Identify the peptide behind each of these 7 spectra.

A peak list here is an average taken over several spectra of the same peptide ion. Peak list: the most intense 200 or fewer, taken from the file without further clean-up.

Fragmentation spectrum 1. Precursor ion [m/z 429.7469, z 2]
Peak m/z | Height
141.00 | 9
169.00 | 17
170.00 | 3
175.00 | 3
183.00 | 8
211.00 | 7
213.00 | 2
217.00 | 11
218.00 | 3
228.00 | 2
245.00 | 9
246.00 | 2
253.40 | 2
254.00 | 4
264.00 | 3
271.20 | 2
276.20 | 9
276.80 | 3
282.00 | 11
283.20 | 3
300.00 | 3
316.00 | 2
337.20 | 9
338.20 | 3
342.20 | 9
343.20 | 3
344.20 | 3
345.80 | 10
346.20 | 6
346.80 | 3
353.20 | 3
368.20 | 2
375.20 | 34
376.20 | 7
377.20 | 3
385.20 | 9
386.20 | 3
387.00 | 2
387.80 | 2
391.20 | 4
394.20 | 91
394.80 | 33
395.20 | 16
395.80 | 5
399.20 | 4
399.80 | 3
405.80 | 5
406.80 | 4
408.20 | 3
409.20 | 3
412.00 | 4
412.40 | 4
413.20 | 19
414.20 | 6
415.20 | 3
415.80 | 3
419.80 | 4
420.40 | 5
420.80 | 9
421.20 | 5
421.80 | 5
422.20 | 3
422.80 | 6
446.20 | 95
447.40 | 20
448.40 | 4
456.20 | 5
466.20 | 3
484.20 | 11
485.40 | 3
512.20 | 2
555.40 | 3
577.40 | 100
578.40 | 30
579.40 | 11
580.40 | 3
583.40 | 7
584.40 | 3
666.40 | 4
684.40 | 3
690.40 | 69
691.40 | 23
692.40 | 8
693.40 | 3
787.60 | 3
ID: APIMAVTR - confident, 99%
PTMs: none
What each peak is: 141.00 is a2; 169.00 is b2; 175.00 is y1; 276.20 is y2; 282.00 is b3; 345.80 is y6²⁺; 375.20 is y3; 376.20 is y3+i; 385.20 is a4 or y7-H2O²⁺; 394.20 is y7²⁺; 413.20 is b4; 414.20 is b4+i; 420.80 is prec-H2O²⁺; 446.20 is y4; 447.40 is y4+i; 466.20 is b5-H2O; 484.20 is b5; 485.40 is b5+i; 577.40 is y5; 578.40 is y5+i; 666.40 is b7-H2O; 684.40 is b7; 690.40 is y6; 691.40 is y6+i

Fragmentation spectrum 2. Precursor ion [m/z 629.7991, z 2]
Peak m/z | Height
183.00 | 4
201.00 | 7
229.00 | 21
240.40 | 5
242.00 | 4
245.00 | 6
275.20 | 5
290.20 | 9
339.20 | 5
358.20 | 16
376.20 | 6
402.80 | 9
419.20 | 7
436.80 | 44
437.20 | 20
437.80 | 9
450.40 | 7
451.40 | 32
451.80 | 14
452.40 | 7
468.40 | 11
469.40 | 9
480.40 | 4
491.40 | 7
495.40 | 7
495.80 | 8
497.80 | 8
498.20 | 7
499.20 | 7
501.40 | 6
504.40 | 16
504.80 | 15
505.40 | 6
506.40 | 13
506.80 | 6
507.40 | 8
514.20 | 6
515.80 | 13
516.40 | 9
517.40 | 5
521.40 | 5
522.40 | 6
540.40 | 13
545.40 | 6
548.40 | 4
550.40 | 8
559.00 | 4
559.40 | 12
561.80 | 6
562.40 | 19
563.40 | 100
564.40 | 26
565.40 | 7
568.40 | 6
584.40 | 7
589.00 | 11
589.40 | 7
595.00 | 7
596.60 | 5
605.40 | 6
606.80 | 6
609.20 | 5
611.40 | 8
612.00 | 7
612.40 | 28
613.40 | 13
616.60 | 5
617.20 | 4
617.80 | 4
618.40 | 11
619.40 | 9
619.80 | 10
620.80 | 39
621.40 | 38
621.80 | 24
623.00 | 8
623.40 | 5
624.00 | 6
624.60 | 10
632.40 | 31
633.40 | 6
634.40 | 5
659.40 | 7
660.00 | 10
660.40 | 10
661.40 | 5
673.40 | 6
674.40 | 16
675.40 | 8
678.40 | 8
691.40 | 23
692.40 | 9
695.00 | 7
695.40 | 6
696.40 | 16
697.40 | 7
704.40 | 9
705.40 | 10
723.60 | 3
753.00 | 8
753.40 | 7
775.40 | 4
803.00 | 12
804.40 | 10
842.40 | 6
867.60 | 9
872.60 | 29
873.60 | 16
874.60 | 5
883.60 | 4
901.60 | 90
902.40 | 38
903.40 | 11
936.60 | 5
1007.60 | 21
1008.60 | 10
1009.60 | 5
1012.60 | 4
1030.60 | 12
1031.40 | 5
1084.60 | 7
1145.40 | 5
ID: IDEPLQGSEDR - confident, 99%
PTMs: none
What each peak is: 229.00 is b2; 290.20 is y2; 358.20 is b3; 402.80 is y7²⁺; 419.20 is y3; 437.20 is b4-H2O; 451.40 is y8²⁺; 506.40 is y4; 515.80 is y9²⁺; 545.40 is y5-H2O; 550.40 is b5-H2O; 563.40 is y5; 564.40 is y5+i; 568.40 is b5; 620.80 is prec-H2O²⁺; 673.40 is y6-H2O; 674.40 is y6-NH3; 675.40 is y6-NH3+i; 678.40 is b6-H2O; 691.40 is y6; 692.40 is y6+i; 696.40 is b6; 697.40 is b6+i; 753.40 is b7; 804.40 is y7; 883.60 is y8-H2O; 901.60 is y8; 902.40 is y8+i; 1012.60 is y9-H2O; 1030.60 is y9; 1031.40 is y9+i; 1084.60 is b10

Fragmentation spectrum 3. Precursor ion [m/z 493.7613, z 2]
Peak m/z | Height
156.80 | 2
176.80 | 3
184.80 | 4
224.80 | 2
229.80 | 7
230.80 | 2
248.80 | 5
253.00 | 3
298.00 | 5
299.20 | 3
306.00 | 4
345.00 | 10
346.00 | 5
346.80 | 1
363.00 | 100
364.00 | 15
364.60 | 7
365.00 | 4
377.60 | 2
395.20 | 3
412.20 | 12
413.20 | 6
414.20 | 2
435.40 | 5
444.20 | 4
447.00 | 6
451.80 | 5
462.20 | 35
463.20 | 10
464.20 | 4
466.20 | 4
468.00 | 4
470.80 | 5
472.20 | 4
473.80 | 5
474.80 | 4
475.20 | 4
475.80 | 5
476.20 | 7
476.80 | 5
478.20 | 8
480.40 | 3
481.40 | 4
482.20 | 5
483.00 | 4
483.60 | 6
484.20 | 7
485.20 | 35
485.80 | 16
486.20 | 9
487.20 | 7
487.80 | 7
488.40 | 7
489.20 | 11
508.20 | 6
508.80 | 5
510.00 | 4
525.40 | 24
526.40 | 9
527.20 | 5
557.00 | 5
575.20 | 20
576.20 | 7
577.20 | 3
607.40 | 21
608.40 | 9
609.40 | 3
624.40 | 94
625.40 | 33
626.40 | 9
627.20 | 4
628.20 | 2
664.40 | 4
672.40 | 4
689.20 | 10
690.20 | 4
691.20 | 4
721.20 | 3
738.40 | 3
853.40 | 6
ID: ALLNLVGGDD - confident, 99%
PTMs: none
What each peak is: 306.00 is y3; 345.00 is y4-H2O; 363.00 is y4; 364.00 is y4+i; 395.20 is b4-NH3; 412.20 is b4; 444.20 is y5-H2O; 462.20 is y5; 463.20 is y5+i; 508.20 is b5-NH3; 525.40 is b5; 526.40 is b5+i; 575.20 is y6; 576.20 is y6+i; 607.40 is b6-NH3; 608.40 is b6-NH3+i; 624.40 is b6; 625.40 is b6+i; 664.40 is b7-NH3; 689.20 is y7; 690.20 is y7+i; 738.40 is b8; 853.40 is b9

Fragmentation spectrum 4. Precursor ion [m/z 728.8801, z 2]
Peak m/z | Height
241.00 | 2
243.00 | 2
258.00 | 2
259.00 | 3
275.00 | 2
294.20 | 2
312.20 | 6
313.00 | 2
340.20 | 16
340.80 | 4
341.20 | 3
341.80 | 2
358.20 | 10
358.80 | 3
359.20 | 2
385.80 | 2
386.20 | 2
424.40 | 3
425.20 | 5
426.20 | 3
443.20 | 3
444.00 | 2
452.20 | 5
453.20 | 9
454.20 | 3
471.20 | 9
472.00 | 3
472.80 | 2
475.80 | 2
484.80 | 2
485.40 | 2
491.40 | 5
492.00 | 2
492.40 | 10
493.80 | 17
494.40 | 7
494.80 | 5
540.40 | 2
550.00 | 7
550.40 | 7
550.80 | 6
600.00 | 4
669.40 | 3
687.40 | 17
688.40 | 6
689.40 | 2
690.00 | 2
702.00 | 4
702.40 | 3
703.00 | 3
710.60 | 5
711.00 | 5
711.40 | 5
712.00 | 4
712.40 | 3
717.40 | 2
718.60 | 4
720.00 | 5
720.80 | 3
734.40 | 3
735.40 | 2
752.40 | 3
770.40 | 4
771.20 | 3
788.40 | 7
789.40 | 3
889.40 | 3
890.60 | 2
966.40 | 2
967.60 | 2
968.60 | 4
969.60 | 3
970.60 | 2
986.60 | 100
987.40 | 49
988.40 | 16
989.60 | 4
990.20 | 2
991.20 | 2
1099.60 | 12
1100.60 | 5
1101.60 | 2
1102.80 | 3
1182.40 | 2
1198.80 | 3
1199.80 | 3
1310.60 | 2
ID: EEVLPTTPVSEQK - confident, 99%
PTMs: none
What each peak is: 340.20 is b3-H2O; 358.20 is b3; 443.20 is a4; 453.20 is b4-H2O; 454.20 is b4-H2O+i; 471.20 is b4; 491.40 is y4; 493.80 is y9²⁺; 687.40 is y6; 688.40 is y6+i; 752.40 is b7-H2O; 788.40 is y7; 789.40 is y7+i; 889.40 is y8; 968.60 is y9-H2O; 986.60 is y9; 987.40 is y9+i; 1099.60 is y10; 1100.60 is y10+i; 1310.60 is b12

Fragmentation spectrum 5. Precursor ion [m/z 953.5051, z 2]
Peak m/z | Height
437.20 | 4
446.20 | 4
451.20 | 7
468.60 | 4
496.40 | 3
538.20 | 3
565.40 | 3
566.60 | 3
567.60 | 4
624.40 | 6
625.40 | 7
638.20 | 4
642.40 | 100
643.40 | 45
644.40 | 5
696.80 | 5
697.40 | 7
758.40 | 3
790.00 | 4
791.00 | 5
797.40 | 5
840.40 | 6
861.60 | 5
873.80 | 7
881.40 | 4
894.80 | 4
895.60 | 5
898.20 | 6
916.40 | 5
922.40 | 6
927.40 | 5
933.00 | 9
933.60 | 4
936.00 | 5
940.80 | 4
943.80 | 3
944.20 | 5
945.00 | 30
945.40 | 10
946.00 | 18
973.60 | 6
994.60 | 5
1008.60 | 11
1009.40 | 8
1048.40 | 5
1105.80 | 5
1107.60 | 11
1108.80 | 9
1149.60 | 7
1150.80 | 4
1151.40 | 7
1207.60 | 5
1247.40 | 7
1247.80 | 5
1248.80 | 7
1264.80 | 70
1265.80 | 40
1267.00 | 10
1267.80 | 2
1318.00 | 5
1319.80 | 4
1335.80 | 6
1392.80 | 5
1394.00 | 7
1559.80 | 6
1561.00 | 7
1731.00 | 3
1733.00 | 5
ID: LITSVGEVVNHDPVVGDR - confident, 99%
PTMs: none
What each peak is: 446.20 is y4; 496.40 is b5-H2O; 624.40 is y6-H2O; 625.40 is y6-NH3; 642.40 is y6; 643.40 is y6+i; 790.00 is y15²⁺; 945.40 is prec-NH3²⁺; 994.60 is b10-H2O; 1008.60 is y9; 1009.40 is y9+i; 1107.60 is y10; 1149.60 is b11; 1247.80 is b12-NH3; 1264.80 is b12; 1265.80 is b12+i; 1335.80 is y12; 1392.80 is y13; 1559.80 is b15

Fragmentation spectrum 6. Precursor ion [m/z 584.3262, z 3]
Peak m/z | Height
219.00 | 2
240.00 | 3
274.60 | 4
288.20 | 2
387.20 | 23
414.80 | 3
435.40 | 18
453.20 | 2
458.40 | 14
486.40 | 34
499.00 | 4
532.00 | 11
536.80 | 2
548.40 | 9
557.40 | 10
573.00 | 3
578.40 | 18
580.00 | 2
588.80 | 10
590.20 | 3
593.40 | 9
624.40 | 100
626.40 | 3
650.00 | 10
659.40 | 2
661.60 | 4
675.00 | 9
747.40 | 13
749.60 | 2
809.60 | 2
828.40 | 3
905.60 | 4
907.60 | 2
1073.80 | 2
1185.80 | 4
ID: EQFVADRPFLLFIR - confident, 99%
PTMs: none
What each peak is: 288.20 is y2; 387.20 is b3-H2O or y9-H2O³⁺; 414.80 is b7-H2O²⁺; 435.40 is y3; 453.20 is y7²⁺; 486.40 is b4-H2O; 499.00 is y12³⁺; 536.80 is b9-H2O²⁺; 548.40 is y4; 557.40 is b5-H2O; 578.40 is prec-H2O³⁺; 588.80 is y9²⁺; 593.40 is b10-H2O²⁺; 624.40 is y10²⁺; 650.00 is b11-H2O²⁺; 661.60 is y5; 747.40 is y12²⁺; 828.40 is b7-H2O; 905.60 is y7; 1185.80 is b10-H2O

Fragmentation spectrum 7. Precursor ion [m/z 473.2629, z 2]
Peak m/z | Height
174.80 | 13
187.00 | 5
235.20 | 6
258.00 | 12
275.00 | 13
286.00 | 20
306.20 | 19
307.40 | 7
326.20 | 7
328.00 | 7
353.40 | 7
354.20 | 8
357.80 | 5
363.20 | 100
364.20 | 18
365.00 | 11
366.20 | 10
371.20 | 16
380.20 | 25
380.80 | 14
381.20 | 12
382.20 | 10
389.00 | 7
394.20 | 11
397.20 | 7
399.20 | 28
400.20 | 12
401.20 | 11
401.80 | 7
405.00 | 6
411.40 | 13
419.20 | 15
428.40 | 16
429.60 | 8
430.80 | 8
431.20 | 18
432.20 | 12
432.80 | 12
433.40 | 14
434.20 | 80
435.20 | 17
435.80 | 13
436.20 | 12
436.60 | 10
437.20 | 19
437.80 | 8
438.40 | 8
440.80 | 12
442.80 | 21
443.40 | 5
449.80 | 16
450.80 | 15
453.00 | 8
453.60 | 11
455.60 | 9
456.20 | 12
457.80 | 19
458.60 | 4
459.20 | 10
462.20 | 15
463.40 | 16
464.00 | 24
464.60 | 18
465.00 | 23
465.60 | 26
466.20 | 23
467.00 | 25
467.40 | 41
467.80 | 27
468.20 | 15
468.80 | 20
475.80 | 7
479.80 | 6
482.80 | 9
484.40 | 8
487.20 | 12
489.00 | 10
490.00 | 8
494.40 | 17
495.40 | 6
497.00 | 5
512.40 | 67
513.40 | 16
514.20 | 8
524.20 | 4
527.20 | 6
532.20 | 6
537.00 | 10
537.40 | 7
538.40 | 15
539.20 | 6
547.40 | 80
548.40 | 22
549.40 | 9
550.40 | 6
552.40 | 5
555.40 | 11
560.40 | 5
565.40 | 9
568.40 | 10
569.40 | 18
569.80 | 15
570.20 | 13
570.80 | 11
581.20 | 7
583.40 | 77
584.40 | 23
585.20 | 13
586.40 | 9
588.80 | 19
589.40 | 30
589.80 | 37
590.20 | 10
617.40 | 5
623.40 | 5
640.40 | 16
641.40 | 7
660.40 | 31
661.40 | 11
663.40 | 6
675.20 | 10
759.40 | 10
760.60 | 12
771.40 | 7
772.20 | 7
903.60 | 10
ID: ADVLIAGMR - confident, 99%
PTMs: none
What each peak is: 187.00 is b2; 306.20 is y2; 363.20 is y3; 364.20 is y3+i; 399.20 is b4; 434.20 is y4; 435.20 is y4+i; 512.40 is b5; 513.40 is b5+i; 547.40 is y5; 548.40 is y5+i; 565.40 is b6-H2O; 583.40 is b6; 584.40 is b6+i; 640.40 is b7; 641.40 is b7+i; 660.40 is y6; 661.40 is y6+i; 759.40 is y7; 771.40 is b8

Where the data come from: The sample was taken from Danio rerio. Fragmentation mode: CID. Fragment m/z values are accurate only to about 0.5.